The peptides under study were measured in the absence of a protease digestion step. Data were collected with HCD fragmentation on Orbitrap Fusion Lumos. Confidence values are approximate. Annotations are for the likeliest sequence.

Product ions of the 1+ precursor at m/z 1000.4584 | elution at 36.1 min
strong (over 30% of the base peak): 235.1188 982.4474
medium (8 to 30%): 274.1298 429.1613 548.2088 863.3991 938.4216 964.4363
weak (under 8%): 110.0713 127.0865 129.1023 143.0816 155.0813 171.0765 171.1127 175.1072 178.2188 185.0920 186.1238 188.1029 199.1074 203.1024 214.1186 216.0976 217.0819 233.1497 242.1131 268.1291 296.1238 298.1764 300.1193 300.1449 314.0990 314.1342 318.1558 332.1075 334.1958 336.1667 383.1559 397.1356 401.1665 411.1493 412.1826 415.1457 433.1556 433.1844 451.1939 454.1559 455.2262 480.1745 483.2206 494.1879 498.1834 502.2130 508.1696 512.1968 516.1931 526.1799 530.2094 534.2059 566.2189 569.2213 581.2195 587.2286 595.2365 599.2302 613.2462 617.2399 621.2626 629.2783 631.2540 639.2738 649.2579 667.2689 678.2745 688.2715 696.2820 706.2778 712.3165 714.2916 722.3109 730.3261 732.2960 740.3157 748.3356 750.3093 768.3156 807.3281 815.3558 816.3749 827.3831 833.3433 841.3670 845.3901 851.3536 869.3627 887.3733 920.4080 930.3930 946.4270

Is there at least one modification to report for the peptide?
No modification to report.

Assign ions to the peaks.
235.1188	b2
982.4474	p-H2O
429.1613	int. PTDD
863.3991	y8
548.2088	b5-H2O
869.3627	b8
314.1342	int. PTD
631.2540	int. PTDDTT
530.2094	int. PTDDT
314.0990	int. TDD-H2O
110.0713	H immonium
851.3536	b8-H2O
451.1939	b4
649.2579	b6-H2O
566.2189	b5
845.3901	y8-H2O
433.1844	b4-H2O
750.3093	b7-H2O
332.1075	int. TDD
433.1556	int. TDDT
185.0920	int. TT-H2O
233.1497	y2
203.1024	int. TT
199.1074	int. PT
768.3156	b7
336.1667	b3
667.2689	b6
334.1958	y3
841.3670	a8
740.3157	a7
748.3356	y7-H2O
217.0819	int. TD
171.1127	int. PT-CO
639.2738	a6
296.1238	int. PTD-H2O
175.1072	int. TT-CO

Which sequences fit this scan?
HPTDDTTTL
Confidence: near certain
Not ruled out: none close